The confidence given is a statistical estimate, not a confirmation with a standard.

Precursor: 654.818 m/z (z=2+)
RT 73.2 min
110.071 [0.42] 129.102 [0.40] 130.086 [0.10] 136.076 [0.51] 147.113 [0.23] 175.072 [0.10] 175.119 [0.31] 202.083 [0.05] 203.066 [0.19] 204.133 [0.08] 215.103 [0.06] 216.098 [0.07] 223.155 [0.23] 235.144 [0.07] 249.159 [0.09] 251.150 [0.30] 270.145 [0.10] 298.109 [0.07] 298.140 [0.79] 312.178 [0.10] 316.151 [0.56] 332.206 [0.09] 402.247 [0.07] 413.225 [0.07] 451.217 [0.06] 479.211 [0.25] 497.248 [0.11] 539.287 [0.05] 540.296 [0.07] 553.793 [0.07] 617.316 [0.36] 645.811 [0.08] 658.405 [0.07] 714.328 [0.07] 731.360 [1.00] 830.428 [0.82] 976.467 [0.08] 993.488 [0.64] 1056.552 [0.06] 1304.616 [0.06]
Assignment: DSLYVNGFTHR
Est. probability: 0.99
Mods: none | Calculated monoisotopic mass: 1307.6258 Da | Backbone bonds with an ion: 8 of 10 | Residues the ladder does not order: D1-S2, G7-F8
Assignments: immonium H at 110.071, immonium Y at 136.076, a2 at 175.072, y1 at 175.119, b2 at 203.066, b3-H2O at 298.140, y2 at 312.178, b3 at 316.151, y3 at 413.225, a4 at 451.217, b4 at 479.211, y8++ at 497.248, y9++ at 553.793, y5 at 617.316, p-H2O++ at 645.811, y6-NH3 at 714.328, y6 at 731.360, y7 at 830.428, y8-NH3 at 976.467, y8 at 993.488

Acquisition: In terms of species, the sample is from Homo sapiens. Sample details: strain: OVCAR3; material: exosomes from cell culture; health: epithelial ovarian cancer; method: Q Exactive LC-MS/MS. The proteins were cleaved with trypsin. The fragments were produced by HCD.